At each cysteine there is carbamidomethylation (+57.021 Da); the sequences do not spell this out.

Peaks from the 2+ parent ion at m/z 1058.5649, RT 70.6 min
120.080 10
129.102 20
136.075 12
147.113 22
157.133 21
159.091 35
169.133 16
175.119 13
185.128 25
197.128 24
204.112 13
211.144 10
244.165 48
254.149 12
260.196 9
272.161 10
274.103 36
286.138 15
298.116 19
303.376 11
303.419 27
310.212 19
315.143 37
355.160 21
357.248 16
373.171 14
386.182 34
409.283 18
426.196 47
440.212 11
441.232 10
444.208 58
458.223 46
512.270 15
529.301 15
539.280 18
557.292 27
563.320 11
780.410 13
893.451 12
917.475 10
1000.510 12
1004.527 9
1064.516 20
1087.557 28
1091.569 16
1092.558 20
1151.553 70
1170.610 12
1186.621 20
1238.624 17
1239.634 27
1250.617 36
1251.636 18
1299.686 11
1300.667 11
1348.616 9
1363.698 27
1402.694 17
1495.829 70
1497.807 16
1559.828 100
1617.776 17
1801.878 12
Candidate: AISADVPVLVSGNCGLGM[Oxidation]VLK
Confidence: 99%
Other contenders: nothing close
Modified residues: oxidation on M18; Elemental formula: C91H158N24O29S2; Calculated monoisotopic mass: 2115.1068 Da; Explained intensity: 53%; Bonds covered: 12 of 20; Observed mass: 2115.115 Da; Order not shown by the fragments: A1-I2, A4-D5, P7-V8, G12-N13, C14-L16, G17-V19
Peak identities:
1559.83: y15
1151.55: y11
1495.83: y15-64
244.17: a3
458.22: b5
274.10: int SAD
1250.62: y12
1087.56: y11-64
557.29: b6
1363.70: y13
185.13: b2
147.11: y1
157.13: a2
129.10: y1-18
1064.52: y10
1186.62: y12-64
310.21: int PVL
539.28: b6-18
409.28: int VPVL
286.14: int ADV
373.17: int SADV
780.41: y15(2+)
254.15: b3-18
893.45: y8
440.21: b5-18
563.32: y5
272.16: b3
260.20: y2

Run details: Protease used: trypsin. Acquired with HCD fragmentation.